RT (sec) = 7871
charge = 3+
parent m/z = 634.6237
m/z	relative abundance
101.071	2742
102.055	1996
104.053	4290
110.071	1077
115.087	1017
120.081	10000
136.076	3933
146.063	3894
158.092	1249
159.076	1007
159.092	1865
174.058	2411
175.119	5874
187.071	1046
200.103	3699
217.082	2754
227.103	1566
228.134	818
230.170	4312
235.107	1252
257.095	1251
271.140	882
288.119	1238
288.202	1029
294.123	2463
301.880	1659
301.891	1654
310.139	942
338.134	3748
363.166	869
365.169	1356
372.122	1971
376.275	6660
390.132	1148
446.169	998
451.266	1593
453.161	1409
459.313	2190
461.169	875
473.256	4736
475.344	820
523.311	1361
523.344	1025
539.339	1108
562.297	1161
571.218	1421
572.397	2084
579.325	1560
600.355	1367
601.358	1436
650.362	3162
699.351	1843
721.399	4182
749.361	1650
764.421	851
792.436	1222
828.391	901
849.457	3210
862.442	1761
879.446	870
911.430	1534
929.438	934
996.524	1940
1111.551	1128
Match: [Acetyl]-MTDAQMADFGAAAQYLR 0.99
Chemical formula: C81H124N22O27S2 | Precursor error: +2.4 ppm | Bond coverage: 13 of 16 | Organism: Mus musculus | Measured neutral mass: 1900.849 Da
Identified fragments: 101.07 = immonium Q | 104.05 = immonium M | 120.08 = immonium F | 136.08 = immonium Y | 146.06 = a1+ | 158.09 = y1-NH3+ | 159.08 = int DA-CO | 174.06 = b1+ | 175.12 = y1+ | 187.07 = int DA | 200.10 = int AQ | 217.08 = int TD | 257.10 = b2-H2O+ | 271.14 = int AAQ | 288.12 = int TDA | 288.20 = y2+ | 363.17 = int AQY | 372.12 = b3-H2O+ | 390.13 = b3+ | 446.17 = int DAQM | 451.27 = y3+ | 461.17 = b4+ | 562.30 = y4-NH3+ | 571.22 = b5-H2O+ | 579.33 = y4+ | 650.36 = y5+ | 721.40 = y6+ | 792.44 = y7+ | 849.46 = y8+ | 996.52 = y9+ | 1111.55 = y10+

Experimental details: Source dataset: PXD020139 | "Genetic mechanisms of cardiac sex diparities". Species of origin: Mus musculus. Conditions of this sample: material: heart; mixed conditions: sexes and strains or genotypes in one TMT set; fraction: 3. Protein digestion was performed with trypsin. The instrument was Q Exactive HF, and the fragmentation method was HCD.